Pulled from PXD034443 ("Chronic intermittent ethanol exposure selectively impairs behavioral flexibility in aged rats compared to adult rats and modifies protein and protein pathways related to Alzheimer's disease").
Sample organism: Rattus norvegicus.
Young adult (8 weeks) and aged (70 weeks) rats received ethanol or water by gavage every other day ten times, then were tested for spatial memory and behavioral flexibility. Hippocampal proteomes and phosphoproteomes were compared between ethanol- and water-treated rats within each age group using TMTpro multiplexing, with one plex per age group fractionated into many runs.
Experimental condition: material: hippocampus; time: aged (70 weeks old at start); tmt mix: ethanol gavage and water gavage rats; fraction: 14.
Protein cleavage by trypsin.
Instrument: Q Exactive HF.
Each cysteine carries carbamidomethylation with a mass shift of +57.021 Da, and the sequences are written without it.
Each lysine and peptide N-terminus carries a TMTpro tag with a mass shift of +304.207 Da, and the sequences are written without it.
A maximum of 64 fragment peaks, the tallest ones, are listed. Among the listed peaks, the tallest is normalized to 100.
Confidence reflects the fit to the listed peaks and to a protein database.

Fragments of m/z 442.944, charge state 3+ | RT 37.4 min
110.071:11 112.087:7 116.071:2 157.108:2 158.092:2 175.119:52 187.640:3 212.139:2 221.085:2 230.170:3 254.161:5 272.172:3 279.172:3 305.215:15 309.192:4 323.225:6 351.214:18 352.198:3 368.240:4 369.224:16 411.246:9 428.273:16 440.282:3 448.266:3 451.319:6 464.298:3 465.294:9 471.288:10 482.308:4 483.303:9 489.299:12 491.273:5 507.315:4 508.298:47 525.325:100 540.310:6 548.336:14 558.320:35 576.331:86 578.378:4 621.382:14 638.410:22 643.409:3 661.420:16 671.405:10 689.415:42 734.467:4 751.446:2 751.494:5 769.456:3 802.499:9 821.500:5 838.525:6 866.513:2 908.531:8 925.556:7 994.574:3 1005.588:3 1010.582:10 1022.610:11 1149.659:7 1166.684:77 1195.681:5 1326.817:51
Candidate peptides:
- PSSILPPRR (0.99)
PTMs: only the fixed ones | Bonds covered: 7 of 8 | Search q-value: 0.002 | Observed mass: 1325.810 Da | Order not fixed by the main ion series: P7-R8
Assignments:
175.119  y1
428.273  y3
525.325  y4
638.410  y5
751.494  y6
838.525  y7
925.556  y8
309.192  y8³⁺
489.299  b2
576.331  b3
689.415  b4
802.499  b5
157.108  y1-H2O
158.092  y1-NH3
411.246  y3-NH3
507.315  y4-H2O
508.298  y4-NH3
621.382  y5-NH3
734.467  y6-NH3
821.500  y7-NH3
908.531  y8-NH3
471.288  b2-H2O
558.320  b3-H2O
671.405  b4-H2O
548.336  a3
661.420  a4
1326.817  parent
254.161  int(PR)
351.214  int(PPR)
464.298  int(LPPR)
112.087  imm(R-NH3)
305.215  cleaved tag